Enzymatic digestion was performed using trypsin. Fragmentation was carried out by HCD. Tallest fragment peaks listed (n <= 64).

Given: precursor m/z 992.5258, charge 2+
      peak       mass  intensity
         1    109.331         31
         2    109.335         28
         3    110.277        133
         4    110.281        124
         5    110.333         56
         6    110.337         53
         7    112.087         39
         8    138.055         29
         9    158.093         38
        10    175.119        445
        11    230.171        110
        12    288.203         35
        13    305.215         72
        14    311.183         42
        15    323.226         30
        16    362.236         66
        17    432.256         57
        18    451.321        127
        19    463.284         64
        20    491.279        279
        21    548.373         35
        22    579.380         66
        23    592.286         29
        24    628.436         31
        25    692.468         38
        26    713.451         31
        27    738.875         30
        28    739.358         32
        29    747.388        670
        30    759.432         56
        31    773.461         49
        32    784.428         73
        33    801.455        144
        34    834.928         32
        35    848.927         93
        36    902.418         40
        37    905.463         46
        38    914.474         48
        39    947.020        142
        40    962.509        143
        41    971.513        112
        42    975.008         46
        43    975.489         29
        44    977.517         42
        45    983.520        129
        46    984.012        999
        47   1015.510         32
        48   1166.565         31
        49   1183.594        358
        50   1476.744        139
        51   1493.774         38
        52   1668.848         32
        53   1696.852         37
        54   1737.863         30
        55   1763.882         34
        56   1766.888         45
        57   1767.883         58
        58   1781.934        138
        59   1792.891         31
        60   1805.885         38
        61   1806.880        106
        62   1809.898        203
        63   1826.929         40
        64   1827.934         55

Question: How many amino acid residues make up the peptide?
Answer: The peptide is 15 residues long.

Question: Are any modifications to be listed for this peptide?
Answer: Yes, the following: a TMTpro tag on the N-terminus and carbamidomethylation on C11.

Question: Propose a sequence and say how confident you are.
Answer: {"[+304.2071]-GEPGRPALYFC[+57.0215]GSIR": 0.99}

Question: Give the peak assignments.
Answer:
112.087	imm. R-17
158.093	y1-17
175.119	y1
288.203	y2
305.215	cleaved tag
311.183	int. PGR
362.236	b1
432.256	y4
463.284	a2
491.279	b2
592.286	y5
738.875	y13-17^2
739.358	y6
747.388	y13^2
773.461	a5
784.428	b5-17
801.455	b5
848.927	b13^2
902.418	y7
905.463	b14^2
983.520	precursor-18^2
984.012	precursor-17^2
1015.510	y8
1166.565	y10-17
1183.594	y10
1476.744	y13-17
1493.774	y13
1668.848	a13
1696.852	b13
1792.891	b14-17

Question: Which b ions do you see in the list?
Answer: b1, b2, b5, b13 and b14.

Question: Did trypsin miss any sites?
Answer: Zero.